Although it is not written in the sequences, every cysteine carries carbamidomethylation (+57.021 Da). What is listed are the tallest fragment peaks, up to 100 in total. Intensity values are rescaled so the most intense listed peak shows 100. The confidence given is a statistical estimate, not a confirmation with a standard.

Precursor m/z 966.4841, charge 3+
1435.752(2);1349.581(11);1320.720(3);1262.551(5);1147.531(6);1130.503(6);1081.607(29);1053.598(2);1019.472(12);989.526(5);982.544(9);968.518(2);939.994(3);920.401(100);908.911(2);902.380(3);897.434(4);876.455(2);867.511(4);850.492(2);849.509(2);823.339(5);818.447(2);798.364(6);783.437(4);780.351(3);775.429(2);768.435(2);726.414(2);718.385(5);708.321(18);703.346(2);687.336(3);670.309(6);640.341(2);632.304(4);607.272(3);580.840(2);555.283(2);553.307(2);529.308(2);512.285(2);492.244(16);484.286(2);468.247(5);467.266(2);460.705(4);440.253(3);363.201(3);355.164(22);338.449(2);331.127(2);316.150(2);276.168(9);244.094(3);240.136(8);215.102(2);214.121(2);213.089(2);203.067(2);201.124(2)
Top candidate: LGQGGVQKVDVPAADLSDQVPDTDSETR
Confidence: almost certain, 99%
Mods: none; Elemental formula: C120H197N35O48; Calculated mass: 2896.4050 Da; Error: +8.8 ppm; Matched intensity: 85%; Backbone bonds with an ion: 18 of 27; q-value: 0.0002; Source protein: Complement C3 (C3, P01027); Protein's organism: Mus musculus; Order not fixed by the main ion series: L1-V6, P12-A14, S25-E26, T27-R28
Explained peaks:
y8 920.401
b11 1081.607
PAAD internal 355.164
y6 708.321
y4 492.244
y9 1019.472
y12 1349.581
y2 276.168
b10 982.544
PAA internal 240.136
y10 1147.531
y10-NH3 1130.503
PAADL internal 468.247
b15(2+) 718.385
b20(2+) 989.526
y11 1262.551
y7 823.339
y8(2+) 460.705
b9 867.511
b19(2+) 939.994
y8-H2O 902.380
y5 607.272
b14 1320.720
y14-H2O(2+) 780.351
DQ internal 244.094
b6 512.285
b8 768.435
b7 640.341
y17(2+) 908.911
b15 1435.752
PAADLS internal 555.283
LS internal 201.124
DLS internal 316.150
b9-NH3 850.492
b17(2+) 818.447
SD internal 203.067
PD internal 213.089
b9-H2O 849.509
SDQ internal 331.127
VD internal 215.102
GGV internal 214.121

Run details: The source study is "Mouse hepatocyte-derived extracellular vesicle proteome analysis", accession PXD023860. Sampled organism(s): Mus musculus. EVs from 48 h serum-free AML12 conditioned medium by sequential centrifugation and double 100,000 g ultracentrifugation; Rapigest lysis, reduction, alkylation, trypsin digestion; nanoLC-MS/MS on Q Exactive, positive mode, top-10 DDA, m/z 400-1600. Recorded for this sample: strain: AML12; material: extracellular vesicles from hepatocyte conditioned medium; genotype: wild type; medium: serum-free medium; time: 48 h conditioning; extract: ultracentrifugation EV pellet. Enzyme used for proteolysis: trypsin. The data come from Q Exactive.